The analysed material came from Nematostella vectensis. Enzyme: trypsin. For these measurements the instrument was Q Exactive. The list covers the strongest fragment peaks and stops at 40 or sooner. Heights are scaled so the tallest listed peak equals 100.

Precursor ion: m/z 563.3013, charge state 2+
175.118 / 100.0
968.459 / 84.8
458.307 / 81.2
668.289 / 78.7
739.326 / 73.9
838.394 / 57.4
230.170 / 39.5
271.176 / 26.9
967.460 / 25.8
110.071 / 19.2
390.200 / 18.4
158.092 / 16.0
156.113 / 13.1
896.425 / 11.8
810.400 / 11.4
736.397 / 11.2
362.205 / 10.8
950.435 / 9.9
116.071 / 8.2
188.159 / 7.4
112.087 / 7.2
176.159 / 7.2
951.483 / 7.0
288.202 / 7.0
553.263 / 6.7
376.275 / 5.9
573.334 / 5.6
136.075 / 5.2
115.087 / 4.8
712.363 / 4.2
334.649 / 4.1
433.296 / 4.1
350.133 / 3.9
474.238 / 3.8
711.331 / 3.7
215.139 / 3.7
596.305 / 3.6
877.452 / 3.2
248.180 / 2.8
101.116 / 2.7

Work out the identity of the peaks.
175.118: y1 +R; 288.202: y2 +I; 458.307: y4 +AV; 573.334: y5 +D; 736.397: y6 +Y; 390.200: b1 +[TMT6plex]-C[Carbamidomethyl]; 553.263: b2 +Y; 668.289: b3 +D; 739.326: b4 +A; 838.394: b5 +V; 951.483: b6 +I; 158.092: y1-17; 271.176: y2-17; 362.205: a1; 711.331: a4; 810.400: a5; 350.133: int(YDA); 112.087: imm(R-17); 136.075: imm(Y); 230.170: intact tag

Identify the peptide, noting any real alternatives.
1. [TMT6plex]-C[Carbamidomethyl]YDAVIR (confidence 99%)

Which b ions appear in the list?
b1, b2, b3, b4, b5 and b6.

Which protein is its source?
Phospholipase A2-like central domain-containing protein (NEMVEDRAFT_v1g106450, A7S6H4), residues 53 to 59.